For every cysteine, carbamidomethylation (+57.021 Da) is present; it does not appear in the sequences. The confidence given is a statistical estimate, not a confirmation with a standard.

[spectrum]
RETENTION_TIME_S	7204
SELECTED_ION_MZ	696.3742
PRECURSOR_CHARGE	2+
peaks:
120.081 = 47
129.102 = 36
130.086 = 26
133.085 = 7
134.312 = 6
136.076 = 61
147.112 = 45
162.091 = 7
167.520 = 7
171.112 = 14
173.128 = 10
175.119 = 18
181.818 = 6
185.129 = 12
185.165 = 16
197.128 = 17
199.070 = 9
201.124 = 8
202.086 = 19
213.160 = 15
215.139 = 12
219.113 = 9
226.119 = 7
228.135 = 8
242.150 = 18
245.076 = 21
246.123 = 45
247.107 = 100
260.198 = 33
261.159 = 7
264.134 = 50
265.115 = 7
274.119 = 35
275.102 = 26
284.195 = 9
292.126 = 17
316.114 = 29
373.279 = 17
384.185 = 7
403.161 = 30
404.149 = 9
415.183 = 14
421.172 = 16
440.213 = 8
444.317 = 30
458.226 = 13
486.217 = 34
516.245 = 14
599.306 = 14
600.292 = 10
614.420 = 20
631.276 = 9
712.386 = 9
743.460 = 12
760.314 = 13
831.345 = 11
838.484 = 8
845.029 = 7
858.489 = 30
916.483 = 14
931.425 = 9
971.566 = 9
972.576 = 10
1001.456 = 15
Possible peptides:
- QLEDYLQELIK 99%
Mods: none
Chemical formula: C63H102N14O21
Calculated monoisotopic mass: 1390.7344 Da
Precursor mass error: -0.4 ppm
Explained intensity: 26%
Bond coverage: 6 of 10
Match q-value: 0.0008
Taxon: Candida albicans
Order not shown by the fragments: Q1-L2, E3-D4, L6-E8
Peak labels: 147.112 = y(1), 260.198 = y(2), 373.279 = y(3), 743.460 = y(6), 242.150 = b(2), 486.217 = b(4), 129.102 = y(1)-18, 130.086 = y(1)-17, 631.276 = b(5)-18, 1001.456 = b(8)-18, 458.226 = a(4), 136.076 = imm Y

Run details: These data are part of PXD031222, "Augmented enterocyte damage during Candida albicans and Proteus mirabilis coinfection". The study covers Candida albicans and Proteus mirabilis HI4320. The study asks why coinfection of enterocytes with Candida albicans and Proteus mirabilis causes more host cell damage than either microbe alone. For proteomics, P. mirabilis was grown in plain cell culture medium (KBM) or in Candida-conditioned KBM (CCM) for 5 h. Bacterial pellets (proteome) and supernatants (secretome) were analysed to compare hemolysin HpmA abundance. Experimental condition: strain: HI4320; medium: KBM cell culture medium; treatment: none (unconditioned medium); time: 5 h. enzyme=trypsin. Instrument for these spectra: Q Exactive HF.